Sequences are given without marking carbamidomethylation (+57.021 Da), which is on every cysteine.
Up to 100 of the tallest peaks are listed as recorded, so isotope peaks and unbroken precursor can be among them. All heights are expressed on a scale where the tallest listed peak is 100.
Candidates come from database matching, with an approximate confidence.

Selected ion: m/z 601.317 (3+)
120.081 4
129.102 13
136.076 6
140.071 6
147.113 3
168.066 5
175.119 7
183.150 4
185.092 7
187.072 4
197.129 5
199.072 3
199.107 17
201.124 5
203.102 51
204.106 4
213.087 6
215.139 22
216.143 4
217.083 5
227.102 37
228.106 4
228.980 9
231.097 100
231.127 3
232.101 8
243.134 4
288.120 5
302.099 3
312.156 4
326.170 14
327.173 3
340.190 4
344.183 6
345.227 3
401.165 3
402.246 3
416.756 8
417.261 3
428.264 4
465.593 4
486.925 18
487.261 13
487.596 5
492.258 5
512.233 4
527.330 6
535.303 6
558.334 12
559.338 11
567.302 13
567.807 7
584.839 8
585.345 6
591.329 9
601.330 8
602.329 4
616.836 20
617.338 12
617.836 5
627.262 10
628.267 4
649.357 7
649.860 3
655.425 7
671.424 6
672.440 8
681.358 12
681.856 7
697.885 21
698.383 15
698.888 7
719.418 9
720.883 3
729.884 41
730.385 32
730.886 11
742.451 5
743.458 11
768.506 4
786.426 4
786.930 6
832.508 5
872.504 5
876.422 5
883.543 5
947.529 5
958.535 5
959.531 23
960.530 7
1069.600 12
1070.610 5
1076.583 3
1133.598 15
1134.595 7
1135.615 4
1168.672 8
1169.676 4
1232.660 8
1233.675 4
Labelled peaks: y1 = 175.119 | y3 = 345.227 | y4 = 492.258 | y5 = 591.329 | y6 = 719.418 | y7 = 832.508 | y7^2+ = 416.756 | y8 = 947.529 | y9 = 1076.583 | y10 = 1133.598 | y10^2+ = 567.302 | y11 = 1232.660 | y11^2+ = 616.836 | y12^2+ = 681.358 | y13^2+ = 729.884 | y13^3+ = 486.925 | y14^2+ = 786.426 | b2 = 231.097 | b3 = 344.183 | y4-64 = 428.264 | y5-64 = 527.330 | y6-64 = 655.425 | y7-64 = 768.506 | y10-64 = 1069.600 | y10-64^2+ = 535.303 | y11-64 = 1168.672 | y11-64^2+ = 584.839 | y12-64^2+ = 649.357 | y13-64^2+ = 697.885 | y13-18^2+ = 720.883 | b2-18 = 213.087 | b3-18 = 326.170 | a2 = 203.102 | internal-GE = 187.072 | internal-PE-28 = 199.107 | internal-EL-28 = 215.139 | internal-PE = 227.102 | internal-EL = 243.134 | internal-GED = 302.099 | internal-VGED = 401.165 | internal-PEVGE = 512.233 | internal-PEVGED = 627.262 | a2 iso1 = 204.106 | internal-EL-28 iso1 = 216.143 | internal-PE iso1 = 228.106 | b2 iso1 = 232.101 | b3-18 iso1 = 327.173 | y7^2+ iso1 = 417.261 | y13^3+ iso1 = 487.261 | y13^3+ iso2 = 487.596 | y10^2+ iso1 = 567.807 | y11-64^2+ iso1 = 585.345 | y11^2+ iso1 = 617.338 | y11^2+ iso2 = 617.836 | internal-PEVGED iso1 = 628.267 | y12-64^2+ iso1 = 649.860 | y12^2+ iso1 = 681.856 | y13-64^2+ iso1 = 698.383 | y13-64^2+ iso2 = 698.888 | y13^2+ iso1 = 730.385 | y13^2+ iso2 = 730.886 | y14^2+ iso1 = 786.930 | y10-64 iso1 = 1070.610 | y10 iso1 = 1134.595 | y11-64 iso1 = 1169.676
Candidates:
* TELPEVGEDIKVM[+15.9949]GLR | confident, 99%
Modified residues: oxidation on M13
Formula: C77H132N20O27S
Calculated monoisotopic mass: 1800.9292 Da
Bond coverage: 13 of 15
Observed mass: 1800.929 Da

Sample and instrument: Recorded for this sample: organism: Metallosphaera javensis and Candidatus Micrarchaeota ARM-1; material: whole cells; treatment: co-culture with symbiont ARM-1. Proteolysis was carried out with trypsin. Spectra were recorded on Orbitrap Exploris 480 using HCD fragmentation.